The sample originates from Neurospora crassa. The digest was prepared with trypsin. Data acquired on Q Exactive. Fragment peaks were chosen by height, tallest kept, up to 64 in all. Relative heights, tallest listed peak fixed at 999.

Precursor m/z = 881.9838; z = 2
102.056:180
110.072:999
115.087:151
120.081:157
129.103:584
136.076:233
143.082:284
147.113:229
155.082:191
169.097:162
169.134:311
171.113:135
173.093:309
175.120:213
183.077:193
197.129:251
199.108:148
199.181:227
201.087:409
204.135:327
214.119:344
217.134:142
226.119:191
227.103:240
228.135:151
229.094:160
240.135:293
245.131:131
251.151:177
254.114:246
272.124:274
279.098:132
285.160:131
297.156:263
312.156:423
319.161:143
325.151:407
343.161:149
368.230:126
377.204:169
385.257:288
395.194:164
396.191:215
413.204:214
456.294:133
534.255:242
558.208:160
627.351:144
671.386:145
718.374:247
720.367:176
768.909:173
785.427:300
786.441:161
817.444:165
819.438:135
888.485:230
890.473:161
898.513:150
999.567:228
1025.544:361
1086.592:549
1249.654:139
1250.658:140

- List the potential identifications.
  LLPVDTVHAVALTNDGK, 0.99

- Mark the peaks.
  110.072 -> Imm-H | 129.103 -> y1-H2O | 147.113 -> y1 | 199.181 -> a2 | 204.135 -> y2 | 312.156 -> int(PVD) | 319.161 -> y3 | 413.204 -> int(PVDT) | 534.255 -> y5 | 718.374 -> y7 | 768.909 -> y15++ | 817.444 -> y8 | 888.485 -> y9 | 1025.544 -> y10

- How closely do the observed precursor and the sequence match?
  Computed m/z 881.9885, giving -5.4 ppm error.